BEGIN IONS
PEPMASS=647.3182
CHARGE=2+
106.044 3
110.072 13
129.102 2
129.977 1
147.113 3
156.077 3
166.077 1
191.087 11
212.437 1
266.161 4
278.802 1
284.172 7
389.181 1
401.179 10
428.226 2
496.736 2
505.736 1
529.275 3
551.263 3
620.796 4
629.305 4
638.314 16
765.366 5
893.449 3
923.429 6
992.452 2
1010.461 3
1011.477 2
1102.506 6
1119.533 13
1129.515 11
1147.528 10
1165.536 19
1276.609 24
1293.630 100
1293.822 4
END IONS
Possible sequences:
#1 REDLNHTGSHK - 0.99
Formula: C52H84N20O19
Theoretical neutral mass: 1292.6222 Da
Error: -0.2 ppm
Intensity explained: 71%
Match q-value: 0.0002
From protein: Tryptophan synthase beta chain (trpB, A0ABY3ZAP8)
Location: 90-100
Taxon: Streptomyces rimosus
Order taken from the database: R1-D3, L4-H6
Fragment assignments: y1 147.11; y2 284.17; y4 428.23; y5 529.28; y8 893.45; b3 401.18; b6 765.37; b8 923.43; b9 1010.46; b9^2 505.74; b10 1147.53; y1-H2O 129.10; y2-H2O 266.16; y10-H2O 1119.53; b9-H2O 992.45; b9-H2O^2 496.74; b10-H2O 1129.52; precursor-H2O^2 638.31; precursor 1293.63; imm H 110.07

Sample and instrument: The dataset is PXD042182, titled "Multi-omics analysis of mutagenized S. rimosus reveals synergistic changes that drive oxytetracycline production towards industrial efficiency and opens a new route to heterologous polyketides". Source organism: Streptomyces rimosus subsp. rimosus. The sample: material: cells. The peptides result from digestion with trypsin. Measurements were performed with Q Exactive HF as the instrument. Where isotope peaks gave a fragment's charge, it was converted to its singly charged m/z.